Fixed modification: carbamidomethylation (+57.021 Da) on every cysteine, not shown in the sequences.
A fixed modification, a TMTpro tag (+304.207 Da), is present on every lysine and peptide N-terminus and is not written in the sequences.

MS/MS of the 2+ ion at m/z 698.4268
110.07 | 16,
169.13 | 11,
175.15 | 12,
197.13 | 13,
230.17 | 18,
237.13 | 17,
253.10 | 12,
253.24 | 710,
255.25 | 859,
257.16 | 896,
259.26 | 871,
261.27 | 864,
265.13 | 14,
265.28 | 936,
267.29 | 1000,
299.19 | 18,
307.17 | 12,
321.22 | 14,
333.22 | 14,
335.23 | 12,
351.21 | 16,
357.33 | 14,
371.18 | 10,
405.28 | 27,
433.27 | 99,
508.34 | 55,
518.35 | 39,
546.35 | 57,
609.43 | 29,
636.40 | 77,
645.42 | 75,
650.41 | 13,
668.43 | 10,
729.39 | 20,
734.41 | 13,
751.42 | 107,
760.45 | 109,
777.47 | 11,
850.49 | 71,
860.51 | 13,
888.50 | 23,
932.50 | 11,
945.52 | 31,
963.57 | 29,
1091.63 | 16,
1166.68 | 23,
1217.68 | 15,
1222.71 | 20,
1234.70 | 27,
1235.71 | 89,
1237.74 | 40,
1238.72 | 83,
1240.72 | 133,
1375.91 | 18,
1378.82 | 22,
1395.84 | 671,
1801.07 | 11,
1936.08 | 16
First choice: QLVDQGK
Est. probability: 0.90
Not ruled out: -
PTMs: only the fixed ones
Molecular formula: C49[13C]14H108N12[15N]4O18
Calculated monoisotopic mass: 1394.8379 Da
Mass error: +0.9 ppm
Explained intensity: 18%
Bond coverage: 6 of 6
Observed mass: 1394.839 Da
Peak annotations: 405.28 -> a1, 433.27 -> b1, 508.34 -> y2, 518.35 -> a2, 546.35 -> b2, 636.40 -> y3, 645.42 -> b3, 751.42 -> y4, 760.45 -> b4, 850.49 -> y5, 860.51 -> a5, 888.50 -> b5, 945.52 -> b6, 963.57 -> y6, 1395.84 -> p

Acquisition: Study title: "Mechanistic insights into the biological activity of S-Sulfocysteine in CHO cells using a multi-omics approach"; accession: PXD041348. Species: Cricetulus griseus. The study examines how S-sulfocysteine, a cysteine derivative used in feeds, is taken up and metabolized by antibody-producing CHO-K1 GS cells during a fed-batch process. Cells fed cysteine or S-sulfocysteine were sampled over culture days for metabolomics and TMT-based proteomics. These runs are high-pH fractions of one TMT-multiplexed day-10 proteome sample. Proteins were subjected to digestion with trypsin. Spectra from timsTOF Pro.